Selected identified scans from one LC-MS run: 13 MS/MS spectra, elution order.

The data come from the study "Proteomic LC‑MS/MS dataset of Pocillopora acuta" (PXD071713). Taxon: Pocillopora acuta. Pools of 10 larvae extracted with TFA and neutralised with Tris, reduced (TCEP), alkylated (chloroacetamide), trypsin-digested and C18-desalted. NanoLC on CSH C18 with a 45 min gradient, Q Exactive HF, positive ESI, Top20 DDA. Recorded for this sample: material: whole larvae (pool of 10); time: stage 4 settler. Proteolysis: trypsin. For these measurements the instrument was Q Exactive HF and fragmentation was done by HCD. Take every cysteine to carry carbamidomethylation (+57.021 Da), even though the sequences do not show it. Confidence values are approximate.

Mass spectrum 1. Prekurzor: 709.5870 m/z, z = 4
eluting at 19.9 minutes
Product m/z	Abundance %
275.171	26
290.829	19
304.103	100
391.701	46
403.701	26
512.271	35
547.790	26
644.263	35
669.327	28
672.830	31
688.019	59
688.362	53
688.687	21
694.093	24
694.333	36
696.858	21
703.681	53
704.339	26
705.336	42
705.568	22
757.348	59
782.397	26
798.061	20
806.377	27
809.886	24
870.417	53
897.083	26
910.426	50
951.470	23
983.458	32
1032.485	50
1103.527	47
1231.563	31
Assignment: ERDDQLLM(ox)AENEKQEALHAAHNEK
Chance of being right: 90%
Could also be: none
Elemental formula: C116H187N37O44S | From protein: Rootletin-like coiled-coil domain-containing protein (pdam_00009995, A0A3M6V0K0)
Matched peaks: 757.35 b6; 688.36 y12++; 870.42 b7; 705.34 parent-NH3++++; 644.26 b5; 983.46 y17++; 669.33 y6; 806.38 y7; 403.70 y7++; 897.08 b23+++; 809.89 y14++

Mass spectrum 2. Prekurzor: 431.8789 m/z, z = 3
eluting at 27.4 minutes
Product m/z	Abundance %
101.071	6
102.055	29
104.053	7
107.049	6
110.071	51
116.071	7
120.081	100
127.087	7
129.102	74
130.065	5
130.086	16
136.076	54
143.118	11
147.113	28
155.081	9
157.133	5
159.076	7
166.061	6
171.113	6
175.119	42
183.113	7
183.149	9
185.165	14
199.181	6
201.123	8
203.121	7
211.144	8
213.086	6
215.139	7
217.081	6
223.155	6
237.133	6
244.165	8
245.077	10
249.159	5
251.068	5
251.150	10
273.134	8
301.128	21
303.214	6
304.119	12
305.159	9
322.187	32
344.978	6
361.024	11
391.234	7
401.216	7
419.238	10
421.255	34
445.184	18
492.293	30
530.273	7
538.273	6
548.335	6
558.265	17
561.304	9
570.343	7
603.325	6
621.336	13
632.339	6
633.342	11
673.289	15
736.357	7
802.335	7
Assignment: HYSGLDEAVFR
Chance of being right: 99%
Could also be: none
Elemental formula: C58H84N16O18
Matched peaks: 120.08 imm(F); 136.08 imm(Y); 110.07 imm(H); 175.12 y1; 421.26 y3; 322.19 y2; 492.29 y4; 102.06 imm(E); 301.13 b2; 445.18 b4; 558.27 b5; 673.29 b6; 621.34 y5; 143.12 int. GL-CO; 245.08 int. DE; 305.16 y2-NH3; 273.13 a2; 802.34 b7; 530.27 a5; 736.36 y6; 171.11 int. GL; 603.33 y5-H2O; 217.08 int. DE-CO

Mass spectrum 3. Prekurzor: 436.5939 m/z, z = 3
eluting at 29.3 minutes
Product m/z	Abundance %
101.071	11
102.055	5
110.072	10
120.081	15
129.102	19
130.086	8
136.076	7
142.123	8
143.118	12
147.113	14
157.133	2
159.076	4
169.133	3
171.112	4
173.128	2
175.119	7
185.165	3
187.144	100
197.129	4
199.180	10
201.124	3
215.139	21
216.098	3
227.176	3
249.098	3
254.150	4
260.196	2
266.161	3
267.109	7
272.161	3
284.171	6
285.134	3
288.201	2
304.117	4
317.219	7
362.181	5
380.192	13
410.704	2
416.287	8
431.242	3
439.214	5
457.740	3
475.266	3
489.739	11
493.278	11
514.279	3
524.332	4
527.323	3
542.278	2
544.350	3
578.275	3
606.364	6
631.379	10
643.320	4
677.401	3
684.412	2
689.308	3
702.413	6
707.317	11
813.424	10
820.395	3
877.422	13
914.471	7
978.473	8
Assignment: EHLLLASQVGIK
Chance of being right: 99%
Could also be: none
Elemental formula: C59H102N16O17
Matched peaks: 129.10 y1-H2O; 147.11 y1; 380.19 b3; 101.07 imm(Q); 493.28 b4; 110.07 imm(H); 631.38 y6; 130.09 y1-NH3; 416.29 y4; 317.22 y3; 267.11 b2; 702.41 y7; 606.36 b5; 362.18 b3-H2O; 102.06 a1; 254.15 int. LAS-H2O; 249.10 b2-H2O; 527.32 y5-NH3; 475.27 b4-H2O; 272.16 int. LAS; 544.35 y5; 677.40 b6; 260.20 y2; 684.41 y7-H2O
Another precursor seems to contribute: TIITGIEM(ox)FHK [z=3] - 215.14 b2; 284.17 y2; 431.24 y3; 578.28 y4; 707.32 y5; 877.42 y7; 978.47 y8

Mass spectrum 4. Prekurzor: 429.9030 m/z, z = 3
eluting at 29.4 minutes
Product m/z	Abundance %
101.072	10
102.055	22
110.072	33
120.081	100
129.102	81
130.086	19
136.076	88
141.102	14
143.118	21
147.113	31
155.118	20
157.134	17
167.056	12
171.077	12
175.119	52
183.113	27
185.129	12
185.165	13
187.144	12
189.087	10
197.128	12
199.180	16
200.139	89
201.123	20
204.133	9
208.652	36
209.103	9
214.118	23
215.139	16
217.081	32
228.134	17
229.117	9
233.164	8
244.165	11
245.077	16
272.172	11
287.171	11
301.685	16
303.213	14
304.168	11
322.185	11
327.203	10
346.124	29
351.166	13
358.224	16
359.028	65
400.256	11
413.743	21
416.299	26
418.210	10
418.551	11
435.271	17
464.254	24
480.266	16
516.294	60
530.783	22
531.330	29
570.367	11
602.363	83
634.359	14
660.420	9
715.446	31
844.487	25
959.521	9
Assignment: NLTDEIADLKR
Chance of being right: 99%
Could also be: none
Elemental formula: C54H94N16O20
Matched peaks: 200.14 a2; 602.36 y5; 175.12 y1; 208.65 y3++; 715.45 y6; 531.33 y4; 346.12 int. TDE; 416.30 y3; 844.49 y7; 102.06 imm(E); 530.78 y9++; 413.74 y7-H2O++; 228.13 b2; 301.69 y5++; 480.27 y8++; 358.22 y6++; 303.21 y2; 959.52 y8

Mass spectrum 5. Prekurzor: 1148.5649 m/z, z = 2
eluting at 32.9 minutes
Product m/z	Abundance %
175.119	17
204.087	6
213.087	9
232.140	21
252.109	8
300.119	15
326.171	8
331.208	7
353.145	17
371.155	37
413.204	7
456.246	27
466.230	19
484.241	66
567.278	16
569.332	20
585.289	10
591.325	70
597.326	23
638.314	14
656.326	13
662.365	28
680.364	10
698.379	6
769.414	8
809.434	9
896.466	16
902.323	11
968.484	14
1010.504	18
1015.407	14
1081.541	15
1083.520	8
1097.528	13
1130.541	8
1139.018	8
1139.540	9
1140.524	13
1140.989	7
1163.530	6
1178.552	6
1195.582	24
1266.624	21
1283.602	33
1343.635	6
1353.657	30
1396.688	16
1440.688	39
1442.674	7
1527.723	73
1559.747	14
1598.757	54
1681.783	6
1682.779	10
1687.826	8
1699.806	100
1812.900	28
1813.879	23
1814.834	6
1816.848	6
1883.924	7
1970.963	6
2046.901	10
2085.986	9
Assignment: IPDSAITASSSANANSFAPYVGR
Chance of being right: 99%
Could also be: none
Elemental formula: C99H154N28O35
Matched peaks: 1699.81 y17; 1527.72 y15; 591.33 y5; 484.24 b5; 1598.76 y16; 1440.69 y14; 371.16 int. PDSA; 1353.66 y13; 1812.90 y18; 662.37 y6; 456.25 a5; 1195.58 y11; 597.33 b6; 232.14 y2; 1266.62 y12; 569.33 a6; 466.23 b5-H2O; 1010.50 y9; 175.12 y1; 896.47 y8; 1081.54 y10; 300.12 int. PDS; 1682.78 y17-NH3; 680.36 b7-H2O; 585.29 int. PDSAIT; 809.43 y7; 2085.99 y21; 213.09 int. PD; 769.41 b8; 326.17 b3; 331.21 y3; 413.20 b4; 1883.92 y19; 1178.55 y11-NH3; 1970.96 y20; 698.38 b7; 1681.78 y17-H2O

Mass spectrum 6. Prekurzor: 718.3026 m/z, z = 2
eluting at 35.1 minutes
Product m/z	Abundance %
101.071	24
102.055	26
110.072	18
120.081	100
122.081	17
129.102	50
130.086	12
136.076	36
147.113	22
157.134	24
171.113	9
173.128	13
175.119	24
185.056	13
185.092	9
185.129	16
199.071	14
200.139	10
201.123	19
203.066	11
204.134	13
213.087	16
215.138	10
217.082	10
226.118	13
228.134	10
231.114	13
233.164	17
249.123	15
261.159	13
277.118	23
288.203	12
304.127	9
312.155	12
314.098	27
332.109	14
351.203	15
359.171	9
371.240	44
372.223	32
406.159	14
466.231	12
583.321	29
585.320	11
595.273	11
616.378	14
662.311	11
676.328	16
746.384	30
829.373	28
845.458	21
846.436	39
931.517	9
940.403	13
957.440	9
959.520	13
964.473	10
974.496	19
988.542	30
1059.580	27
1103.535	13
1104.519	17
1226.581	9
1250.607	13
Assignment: DSEFQSFEDFGK
Chance of being right: 99%
Could also be: none
Elemental formula: C64H86N14O24
Matched peaks: 120.08 imm(F); 129.10 y1-H2O; 829.37 y7; 314.10 b3-H2O; 102.06 imm(E); 101.07 imm(Q); 147.11 y1; 351.20 y3; 332.11 b3; 185.06 b2-H2O; 204.13 y2; 940.40 y8-NH3; 130.09 y1-NH3; 466.23 y4; 595.27 y5; 203.07 b2; 957.44 y8

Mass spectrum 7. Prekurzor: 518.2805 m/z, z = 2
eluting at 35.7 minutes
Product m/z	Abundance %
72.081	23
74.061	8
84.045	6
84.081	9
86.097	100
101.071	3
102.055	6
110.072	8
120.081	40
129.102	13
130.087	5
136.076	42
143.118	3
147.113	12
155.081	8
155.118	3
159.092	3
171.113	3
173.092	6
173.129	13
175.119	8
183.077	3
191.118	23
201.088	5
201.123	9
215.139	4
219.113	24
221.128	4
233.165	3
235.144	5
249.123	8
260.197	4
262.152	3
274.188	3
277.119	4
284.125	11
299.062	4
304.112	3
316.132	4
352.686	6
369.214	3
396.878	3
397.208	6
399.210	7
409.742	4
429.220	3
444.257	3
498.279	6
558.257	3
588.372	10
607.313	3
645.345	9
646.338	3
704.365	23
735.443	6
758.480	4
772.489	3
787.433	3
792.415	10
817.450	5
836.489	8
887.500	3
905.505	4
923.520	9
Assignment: AFLPSMLEK
Chance of being right: 98%
Could also be: none
Elemental formula: C48H78N10O13S | From protein: Epidermal retinol dehydrogenase 2 (pdam_00007173, A0A3M6TE89)
Matched peaks: 86.10 imm(L/I); 120.08 imm(F); 219.11 b2; 704.37 y6; 191.12 a2; 129.10 y1-H2O; 147.11 y1; 84.08 imm(K-NH3); 352.69 y6++; 102.06 imm(E); 84.05 imm(E-H2O); 130.09 y1-NH3; 817.45 y7; 316.13 int. PSM; 607.31 y5; 558.26 int. PSMLE; 429.22 int. LPSM
Another precursor seems to contribute: LSTFTNLLK [z=2] - 201.12 b2; 260.20 y2; 588.37 y5; 735.44 y6; 836.49 y7; 923.52 y8

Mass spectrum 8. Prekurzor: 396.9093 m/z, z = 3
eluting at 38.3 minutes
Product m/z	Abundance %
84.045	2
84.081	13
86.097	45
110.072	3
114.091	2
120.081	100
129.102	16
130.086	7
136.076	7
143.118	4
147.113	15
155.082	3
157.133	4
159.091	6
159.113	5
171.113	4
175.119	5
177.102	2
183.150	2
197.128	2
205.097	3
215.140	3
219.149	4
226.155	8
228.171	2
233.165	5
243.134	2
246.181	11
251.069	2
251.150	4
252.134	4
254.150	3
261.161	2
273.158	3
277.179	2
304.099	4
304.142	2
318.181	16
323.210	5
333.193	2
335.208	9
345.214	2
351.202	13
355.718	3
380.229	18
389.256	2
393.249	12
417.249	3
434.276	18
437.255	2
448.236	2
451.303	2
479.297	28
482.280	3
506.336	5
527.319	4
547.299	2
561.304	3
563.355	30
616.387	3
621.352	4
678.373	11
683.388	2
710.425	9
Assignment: KPPGVFGLFVK
Chance of being right: 99%
Could also be: none
Elemental formula: C60H93N13O12
Matched peaks: 120.08 imm(F); 86.10 imm(L/I); 563.36 y5; 479.30 b5; 380.23 b4; 318.18 int. FGL; 129.10 y1-H2O; 147.11 y1; 84.08 imm(K-NH3); 351.20 int. PPGV; 393.25 y3; 246.18 y2; 710.43 y6; 226.16 b2; 130.09 y1-NH3; 233.17 int. LF-CO; 323.21 b3; 506.34 y4; 143.12 int. GL-CO; 171.11 int. GL; 252.13 int. PPG; 205.10 int. FG; 155.08 int. PG; 355.72 y6++; 417.25 int. VFGL; 254.15 int. PGV; 261.16 int. LF; 683.39 b7; 177.10 int. FG-CO; 451.30 a5; 228.17 y2-H2O; 197.13 y3++; 333.19 b7-H2O++

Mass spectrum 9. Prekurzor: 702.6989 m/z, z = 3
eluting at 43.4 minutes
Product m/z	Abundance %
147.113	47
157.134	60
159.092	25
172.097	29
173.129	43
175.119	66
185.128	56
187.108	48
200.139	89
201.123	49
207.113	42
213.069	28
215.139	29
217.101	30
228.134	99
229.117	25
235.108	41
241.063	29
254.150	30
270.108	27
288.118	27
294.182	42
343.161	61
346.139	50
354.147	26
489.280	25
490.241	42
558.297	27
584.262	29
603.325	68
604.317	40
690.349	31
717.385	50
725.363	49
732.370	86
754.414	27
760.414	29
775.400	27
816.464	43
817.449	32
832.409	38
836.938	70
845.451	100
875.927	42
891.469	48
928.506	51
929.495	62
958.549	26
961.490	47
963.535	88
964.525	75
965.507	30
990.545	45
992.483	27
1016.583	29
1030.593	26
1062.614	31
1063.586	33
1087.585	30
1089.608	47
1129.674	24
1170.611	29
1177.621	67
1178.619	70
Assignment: LASLETEKM(ox)ELLELWER
Chance of being right: 99%
Could also be: none
Elemental formula: C93H152N22O31S
Matched peaks: 845.45 y6; 732.37 y5; 603.33 y4; 175.12 y1; 157.13 a2; 185.13 b2; 961.49 y15++; 490.24 y3; 254.15 b3-H2O; 1087.59 y8; 1170.61 y9-CH4SO; 958.55 y7; 159.09 imm(W)
Another precursor seems to contribute: FSEAPGDSNIVVHFAIEFK [z=3] - 147.11 y1; 235.11 b2; 294.18 y2; 754.41 y6; 891.47 y7; 990.55 y8; 1089.61 y9

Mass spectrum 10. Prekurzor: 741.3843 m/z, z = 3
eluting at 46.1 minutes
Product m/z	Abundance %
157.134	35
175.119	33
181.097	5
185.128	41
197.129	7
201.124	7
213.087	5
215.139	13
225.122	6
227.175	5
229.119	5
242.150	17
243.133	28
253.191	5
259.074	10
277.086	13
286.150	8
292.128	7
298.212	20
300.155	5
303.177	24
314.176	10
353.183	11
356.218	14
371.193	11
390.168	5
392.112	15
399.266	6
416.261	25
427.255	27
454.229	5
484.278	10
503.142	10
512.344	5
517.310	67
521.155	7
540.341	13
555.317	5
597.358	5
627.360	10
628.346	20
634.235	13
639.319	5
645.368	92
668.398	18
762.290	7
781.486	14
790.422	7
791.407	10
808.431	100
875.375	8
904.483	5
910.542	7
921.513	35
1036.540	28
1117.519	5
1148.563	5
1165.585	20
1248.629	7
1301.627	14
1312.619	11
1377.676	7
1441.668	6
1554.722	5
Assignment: ALLELQLEM(ox)EDLYQTLQR
Chance of being right: 99%
Could also be: none
Elemental formula: C97H160N24O33S
Matched peaks: 808.43 y6; 645.37 y5; 517.31 y4; 185.13 b2; 157.13 a2; 921.51 y7; 175.12 y1; 243.13 int. LE; 1036.54 y8; 427.26 b4; 416.26 y3; 303.18 y2; 1165.59 y9; 628.35 y5-NH3; 298.21 b3; 668.40 b6; 242.15 int. LQ; 392.11 int. M(ox)ED; 781.49 b7; 356.22 int. LLE; 1301.63 b11; 277.09 int. EM(ox); 215.14 int. TL; 540.34 b5; 353.18 int. ELQ-H2O; 371.19 int. ELQ; 1312.62 y10; 259.07 int. EM(ox)-H2O; 627.36 y5-H2O; 791.41 y6-NH3; 484.28 int. LELQ; 286.15 y2-NH3; 292.13 int. YQ; 201.12 int. DL-CO; 790.42 y6-H2O; 197.13 int. TL-H2O; 521.16 int. EM(ox)ED; 1248.63 y10-CH4SO; 225.12 int. LE-H2O; 1441.67 y11; 390.17 int. LEM(ox); 227.18 int. LL; 229.12 int. DL; 512.34 a5; 904.48 y7-NH3; 1148.56 y9-NH3

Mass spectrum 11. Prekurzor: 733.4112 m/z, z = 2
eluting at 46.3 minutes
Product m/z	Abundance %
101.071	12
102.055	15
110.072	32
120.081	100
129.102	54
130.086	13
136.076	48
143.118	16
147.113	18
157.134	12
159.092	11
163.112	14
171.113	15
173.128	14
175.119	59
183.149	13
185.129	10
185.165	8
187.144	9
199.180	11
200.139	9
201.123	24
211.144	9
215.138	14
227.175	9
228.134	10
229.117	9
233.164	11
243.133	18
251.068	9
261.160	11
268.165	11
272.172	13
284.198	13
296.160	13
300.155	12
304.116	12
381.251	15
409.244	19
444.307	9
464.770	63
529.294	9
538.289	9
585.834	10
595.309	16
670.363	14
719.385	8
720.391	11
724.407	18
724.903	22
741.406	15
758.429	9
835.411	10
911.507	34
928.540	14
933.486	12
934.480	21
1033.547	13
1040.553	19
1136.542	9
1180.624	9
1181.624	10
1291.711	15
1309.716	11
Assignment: (pyro)-QAILEGLANELRR
Chance of being right: 99%
Could also be: none
Elemental formula: C63H108N20O20
Matched peaks: 464.77 y8++; 175.12 y1; 911.51 y8-NH3; 724.90 parent-NH3++; 1040.55 y9-NH3; 409.24 b4; 724.41 parent-H2O++; 595.31 b6; 741.41 y6-NH3; 1291.71 b12; 102.06 imm(E); 381.25 a4; 670.36 y5-NH3; 928.54 y8; 296.16 b3; 101.07 imm(Q); 300.16 int. LEG; 268.17 a3; 585.83 y10++; 538.29 b5; 529.29 y9++; 444.31 y3; 758.43 y6

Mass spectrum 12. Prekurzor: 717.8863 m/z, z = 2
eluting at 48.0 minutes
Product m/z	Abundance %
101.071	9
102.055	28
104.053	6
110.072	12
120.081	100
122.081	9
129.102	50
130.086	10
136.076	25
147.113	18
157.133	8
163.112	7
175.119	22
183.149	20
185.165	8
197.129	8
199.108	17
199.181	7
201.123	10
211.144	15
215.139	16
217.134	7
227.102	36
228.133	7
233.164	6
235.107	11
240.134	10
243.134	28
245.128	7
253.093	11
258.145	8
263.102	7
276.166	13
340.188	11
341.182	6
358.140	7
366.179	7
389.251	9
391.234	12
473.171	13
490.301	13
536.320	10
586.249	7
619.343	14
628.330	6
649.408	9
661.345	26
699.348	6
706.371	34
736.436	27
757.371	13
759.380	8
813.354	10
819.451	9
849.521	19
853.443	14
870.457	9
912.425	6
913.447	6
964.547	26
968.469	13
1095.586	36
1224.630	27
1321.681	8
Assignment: LPEMDLSLFITR
Chance of being right: 99%
Could also be: none
Elemental formula: C65H107N15O19S | From protein: Peroxidase (PMEA_00003783, A0AAU9WDK4)
Matched peaks: 120.08 imm(F); 1095.59 y9; 227.10 int. PE; 102.06 imm(E); 1224.63 y10; 736.44 y6; 661.35 y11++; 964.55 y8; 175.12 y1; 183.15 a2; 849.52 y7; 199.11 int. PE-CO; 215.14 int. IT; 211.14 b2; 473.17 int. PEMD; 276.17 y2; 340.19 b3; 536.32 y4; 201.12 int. LS; 389.25 y3; 649.41 y5; 197.13 int. IT-H2O; 1321.68 y11; 586.25 b5; 104.05 imm(M)

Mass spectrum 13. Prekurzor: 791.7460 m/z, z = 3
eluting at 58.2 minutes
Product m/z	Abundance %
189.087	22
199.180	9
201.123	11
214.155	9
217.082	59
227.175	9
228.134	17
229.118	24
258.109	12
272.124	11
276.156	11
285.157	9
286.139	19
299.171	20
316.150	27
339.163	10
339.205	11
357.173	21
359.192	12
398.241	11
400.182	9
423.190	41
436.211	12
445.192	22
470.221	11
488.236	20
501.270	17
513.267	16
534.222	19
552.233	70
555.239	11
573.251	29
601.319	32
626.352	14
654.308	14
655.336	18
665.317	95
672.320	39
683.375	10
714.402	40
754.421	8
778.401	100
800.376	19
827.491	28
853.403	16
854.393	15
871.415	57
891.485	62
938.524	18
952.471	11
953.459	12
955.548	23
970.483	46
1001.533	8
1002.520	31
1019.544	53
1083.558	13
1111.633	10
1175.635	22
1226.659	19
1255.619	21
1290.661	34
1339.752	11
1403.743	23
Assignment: SEVEQVQAVIDGVQLLIEM(ox)EK
Chance of being right: 99%
Could also be: none
Elemental formula: C102H173N25O37S
Matched peaks: 778.40 y6; 665.32 y5; 552.23 y4; 891.49 y7; 217.08 b2; 871.42 b8; 1019.54 y8; 970.48 b9; 423.19 y3; 714.40 y6-CH4SO; 672.32 b6; 1290.66 y11; 601.32 y5-CH4SO; 1002.52 y8-NH3; 573.25 b5; 827.49 y7-CH4SO; 316.15 b3; 229.12 int. EV; 1403.74 y12; 955.55 y8-CH4SO; 445.19 b4; 1175.64 y10; 189.09 a2; 1255.62 b12; 299.17 int. VQA; 488.24 y4-CH4SO; 286.14 int. IDG; 534.22 y4-H2O; 1226.66 y11-CH4SO; 800.38 b7; 228.13 int. QV; 501.27 y8-H2O++; 853.40 b8-H2O; 854.39 b8-NH3; 654.31 b6-H2O; 1083.56 b10; 953.46 b9-NH3; 359.19 y3-CH4SO; 258.11 int. EQ; 272.12 int. DGV; 1339.75 y12-CH4SO; 555.24 b5-H2O; 398.24 int. VQAV; 276.16 y2; 201.12 int. EV-CO; 952.47 b9-H2O; 1111.63 y10-CH4SO; 227.18 int. LL; 400.18 int. DGVQ; 199.18 int. LL-CO; 285.16 int. GVQ; 1001.53 y8-H2O